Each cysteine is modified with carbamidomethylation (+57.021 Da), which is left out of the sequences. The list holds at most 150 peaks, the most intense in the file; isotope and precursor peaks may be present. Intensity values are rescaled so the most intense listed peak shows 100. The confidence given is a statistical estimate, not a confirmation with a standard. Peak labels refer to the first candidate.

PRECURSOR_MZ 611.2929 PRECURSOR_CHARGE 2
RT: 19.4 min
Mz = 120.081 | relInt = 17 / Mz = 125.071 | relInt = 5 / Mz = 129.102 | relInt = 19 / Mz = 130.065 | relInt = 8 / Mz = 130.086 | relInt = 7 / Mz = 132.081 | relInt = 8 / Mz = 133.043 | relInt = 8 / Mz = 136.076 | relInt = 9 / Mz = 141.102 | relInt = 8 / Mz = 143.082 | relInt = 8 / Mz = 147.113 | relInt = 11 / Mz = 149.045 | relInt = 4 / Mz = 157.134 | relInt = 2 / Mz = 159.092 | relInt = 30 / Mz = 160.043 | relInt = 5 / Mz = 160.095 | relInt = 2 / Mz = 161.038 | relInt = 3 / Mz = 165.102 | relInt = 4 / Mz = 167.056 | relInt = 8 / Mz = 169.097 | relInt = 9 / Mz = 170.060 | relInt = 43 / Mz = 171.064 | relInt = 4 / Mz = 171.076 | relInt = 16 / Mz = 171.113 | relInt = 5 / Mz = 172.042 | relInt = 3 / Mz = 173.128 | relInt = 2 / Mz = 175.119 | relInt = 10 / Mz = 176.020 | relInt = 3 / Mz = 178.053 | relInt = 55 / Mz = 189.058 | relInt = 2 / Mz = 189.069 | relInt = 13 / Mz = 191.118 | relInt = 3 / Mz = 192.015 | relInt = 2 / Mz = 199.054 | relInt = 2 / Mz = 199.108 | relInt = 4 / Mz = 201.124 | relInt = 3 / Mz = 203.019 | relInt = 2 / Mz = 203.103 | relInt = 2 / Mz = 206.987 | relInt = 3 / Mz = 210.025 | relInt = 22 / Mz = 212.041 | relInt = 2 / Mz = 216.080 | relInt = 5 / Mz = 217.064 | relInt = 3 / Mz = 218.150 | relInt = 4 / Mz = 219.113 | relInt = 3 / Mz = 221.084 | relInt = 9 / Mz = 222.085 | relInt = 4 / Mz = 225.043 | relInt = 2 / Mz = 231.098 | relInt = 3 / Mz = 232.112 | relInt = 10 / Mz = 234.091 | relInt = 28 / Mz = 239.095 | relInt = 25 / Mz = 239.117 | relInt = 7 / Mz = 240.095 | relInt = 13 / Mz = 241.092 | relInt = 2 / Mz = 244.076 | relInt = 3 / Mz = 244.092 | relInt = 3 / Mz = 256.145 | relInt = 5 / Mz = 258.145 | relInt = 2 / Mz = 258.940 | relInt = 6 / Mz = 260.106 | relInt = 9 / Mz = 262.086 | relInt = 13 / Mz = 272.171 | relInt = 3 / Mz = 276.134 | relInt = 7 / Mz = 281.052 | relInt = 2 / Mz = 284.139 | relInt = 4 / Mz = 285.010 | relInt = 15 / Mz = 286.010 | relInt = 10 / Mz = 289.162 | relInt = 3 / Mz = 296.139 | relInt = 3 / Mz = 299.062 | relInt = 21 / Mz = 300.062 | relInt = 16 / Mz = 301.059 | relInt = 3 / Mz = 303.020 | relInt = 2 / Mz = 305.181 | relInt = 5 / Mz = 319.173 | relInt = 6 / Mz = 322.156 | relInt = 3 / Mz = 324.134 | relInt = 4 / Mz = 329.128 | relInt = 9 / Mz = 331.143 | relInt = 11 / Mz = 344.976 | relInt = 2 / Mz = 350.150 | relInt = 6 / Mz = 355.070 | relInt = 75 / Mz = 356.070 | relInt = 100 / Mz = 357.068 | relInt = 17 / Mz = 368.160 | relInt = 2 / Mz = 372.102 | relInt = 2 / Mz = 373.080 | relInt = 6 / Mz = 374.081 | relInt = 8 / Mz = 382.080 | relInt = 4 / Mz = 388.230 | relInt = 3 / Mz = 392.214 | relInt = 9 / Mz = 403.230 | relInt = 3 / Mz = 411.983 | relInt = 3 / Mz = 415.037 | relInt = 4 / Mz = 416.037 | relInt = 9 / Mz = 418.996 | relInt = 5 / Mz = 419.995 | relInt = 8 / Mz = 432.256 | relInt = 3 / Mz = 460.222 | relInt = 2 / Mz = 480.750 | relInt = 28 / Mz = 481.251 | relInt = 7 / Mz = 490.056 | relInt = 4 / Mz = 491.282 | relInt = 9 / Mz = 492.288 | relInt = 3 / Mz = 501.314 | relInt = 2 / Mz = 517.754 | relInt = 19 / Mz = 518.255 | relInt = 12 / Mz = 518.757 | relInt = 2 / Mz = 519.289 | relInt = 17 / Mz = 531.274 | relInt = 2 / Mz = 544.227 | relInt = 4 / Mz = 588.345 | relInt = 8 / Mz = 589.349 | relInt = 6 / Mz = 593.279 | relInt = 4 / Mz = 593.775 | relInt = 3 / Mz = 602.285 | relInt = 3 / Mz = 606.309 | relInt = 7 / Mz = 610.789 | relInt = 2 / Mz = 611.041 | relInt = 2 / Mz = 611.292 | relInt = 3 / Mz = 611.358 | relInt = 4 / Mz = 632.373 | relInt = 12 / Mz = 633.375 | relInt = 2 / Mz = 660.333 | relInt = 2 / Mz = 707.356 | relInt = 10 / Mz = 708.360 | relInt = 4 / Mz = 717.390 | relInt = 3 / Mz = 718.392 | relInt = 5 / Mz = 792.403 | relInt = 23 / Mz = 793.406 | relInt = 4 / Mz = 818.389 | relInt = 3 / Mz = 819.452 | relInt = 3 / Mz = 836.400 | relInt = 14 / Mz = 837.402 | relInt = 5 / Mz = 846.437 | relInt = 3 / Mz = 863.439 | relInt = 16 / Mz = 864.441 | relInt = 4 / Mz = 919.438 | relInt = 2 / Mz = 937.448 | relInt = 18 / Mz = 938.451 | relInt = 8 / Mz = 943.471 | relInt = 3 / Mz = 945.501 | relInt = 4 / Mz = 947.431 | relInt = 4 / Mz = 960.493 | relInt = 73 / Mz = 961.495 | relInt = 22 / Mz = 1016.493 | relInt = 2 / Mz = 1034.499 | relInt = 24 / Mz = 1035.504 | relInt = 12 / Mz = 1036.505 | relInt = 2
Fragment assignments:
y1 +R 175.119
y3 +GS 319.173
y4 +L 432.256
y5 +S 519.289
y6 +I 632.373
y7 +C 792.403
y8 +A 863.439
y9 +P 960.493
y9++ 480.750
y10++ +T 531.274
b2 +CT 262.086
y9-NH3 943.471
b2-H2O 244.076
a1 133.043
a2 234.091
a3 331.143
p-H2O++ 602.285
p++ 611.292
int(SLG) 258.145
int(PAC) 329.128
y9++ isotope 481.251
y6 isotope 633.375
y7 isotope 793.406
y8 isotope 864.441
y9 isotope 961.495
Call: CTPACISLGSR (prob. 99%)
Mods: only the fixed ones
Chemical formula: C48H84N16O17S2
Monoisotopic mass: 1220.5642 Da
Error: +5.8 ppm
Share of listed intensity explained: 23%
Bonds covered: 9 of 10
Protein's organism: Homo sapiens
Observed mass: 1220.571 Da

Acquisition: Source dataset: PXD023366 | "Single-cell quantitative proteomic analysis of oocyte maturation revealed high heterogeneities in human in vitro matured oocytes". Sample species: Homo sapiens. Proteins were cut into peptides with trypsin. MS2 spectra: HCD, acquired on Q Exactive HF.